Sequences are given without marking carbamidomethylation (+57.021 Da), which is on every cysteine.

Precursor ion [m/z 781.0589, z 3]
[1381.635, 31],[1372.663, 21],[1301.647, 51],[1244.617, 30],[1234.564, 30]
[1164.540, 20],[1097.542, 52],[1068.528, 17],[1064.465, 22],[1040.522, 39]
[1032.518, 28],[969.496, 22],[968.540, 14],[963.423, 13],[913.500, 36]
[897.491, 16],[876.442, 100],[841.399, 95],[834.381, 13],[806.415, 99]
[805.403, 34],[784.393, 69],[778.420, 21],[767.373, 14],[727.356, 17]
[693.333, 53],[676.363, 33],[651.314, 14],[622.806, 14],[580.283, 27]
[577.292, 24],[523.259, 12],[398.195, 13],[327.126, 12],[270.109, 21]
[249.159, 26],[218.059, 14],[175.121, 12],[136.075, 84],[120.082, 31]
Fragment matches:
mz,ion
175.121,y1
577.292,y5
676.363,y6
805.403,y7
876.442,y8
1032.518,y10
1244.617,y12
622.806,y12(2+)
1301.647,y13
651.314,y13(2+)
1372.663,y14
693.333,b7
806.415,b8
969.496,b9
1040.522,b10
1097.542,b11
778.420,a8
270.109,int GPD
136.075,immonium Y
What it could be: {"HVGDLGNIYAGPDGVAEVSISDR": "fairly high, 90%"}
Modifications: none; Chemical formula: C100H157N29O36; Error: +8.6 ppm; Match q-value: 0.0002; Protein match: superoxide dismutase (E5676_scaffold654G00250, A0A5A7UXY7); Neutral mass: 2340.155 Da; Order not shown by the fragments: H1-N7, P12-D13, G14-V15, S19-D22

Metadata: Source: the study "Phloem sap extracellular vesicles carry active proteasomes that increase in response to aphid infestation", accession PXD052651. Taxonomy: Cucumis melo var. momordica. Experimental condition: material: phloem sap extracellular vesicles. The sample was digested using trypsin. MS/MS acquired on TripleTOF 5600.